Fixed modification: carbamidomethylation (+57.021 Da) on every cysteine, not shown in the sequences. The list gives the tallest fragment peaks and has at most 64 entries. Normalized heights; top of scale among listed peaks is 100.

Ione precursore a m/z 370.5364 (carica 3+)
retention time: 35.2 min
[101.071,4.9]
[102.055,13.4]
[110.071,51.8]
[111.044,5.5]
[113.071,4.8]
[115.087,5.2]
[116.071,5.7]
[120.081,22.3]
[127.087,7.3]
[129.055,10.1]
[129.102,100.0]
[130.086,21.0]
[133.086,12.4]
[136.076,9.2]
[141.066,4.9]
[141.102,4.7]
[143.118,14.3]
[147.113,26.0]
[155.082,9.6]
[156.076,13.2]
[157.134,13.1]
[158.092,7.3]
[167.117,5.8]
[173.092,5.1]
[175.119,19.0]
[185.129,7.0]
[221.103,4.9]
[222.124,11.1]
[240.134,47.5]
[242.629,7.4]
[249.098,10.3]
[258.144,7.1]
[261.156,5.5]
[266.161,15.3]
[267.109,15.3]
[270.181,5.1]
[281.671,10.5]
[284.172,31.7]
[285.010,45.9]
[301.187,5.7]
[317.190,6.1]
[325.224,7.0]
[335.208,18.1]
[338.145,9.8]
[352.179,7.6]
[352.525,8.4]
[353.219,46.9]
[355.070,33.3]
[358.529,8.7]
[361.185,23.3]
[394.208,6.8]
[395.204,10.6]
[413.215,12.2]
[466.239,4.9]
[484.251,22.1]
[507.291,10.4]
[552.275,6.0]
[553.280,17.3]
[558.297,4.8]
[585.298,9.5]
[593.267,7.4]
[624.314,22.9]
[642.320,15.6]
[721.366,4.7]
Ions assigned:
- 102.055: a1
- 110.071: H immonium
- 127.087: int PG-CO
- 129.102: y1-H2O
- 130.086: y1-NH3
- 147.113: y1
- 155.082: int PG
- 173.092: int TA
- 240.134: b2-H2O
- 242.629: y4++
- 249.098: int EH-H2O
- 258.144: b2
- 266.161: y2-H2O
- 267.109: int EH
- 284.172: y2
- 338.145: int AEH
- 353.219: b3-H2O
- 361.185: y7-H2O++
- 395.204: y3-H2O
- 413.215: y3
- 466.239: y4-H2O
- 484.251: y4
- 507.291: b5-H2O
- 585.298: y5
- 593.267: int PGTAEH
- 624.314: y6-H2O
- 642.320: y6
- 721.366: y7-H2O
What it could be:
- EKIPGTAEHK (0.99)
Modifications: none
Theoretical neutral mass: 1108.5877 Da
Mass error: -0.3 ppm
Matched intensity: 60%
Protein: Uncharacterized protein (D9Q98_005815, A0A9D4TWF4)
Species: Chlorella vulgaris
Precursor neutral mass: 1108.587 Da

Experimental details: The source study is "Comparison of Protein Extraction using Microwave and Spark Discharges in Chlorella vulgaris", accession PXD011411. Organism: Chlorella vulgaris. The study compares protein extraction from the green alga Chlorella vulgaris by classical microwave treatment and by a self-developed spark discharge (plasma), and looks at protein modifications to judge which method is gentler. Proteins were recovered from the supernatant and the pellet, processed either directly after treatment or after 2 h incubation on ice. The sample: material: whole cells; treatment: spark discharge; extract: pellet; time: directly processed. The protein sample was treated with trypsin for digestion. MS2 spectra: HCD, acquired on Q Exactive.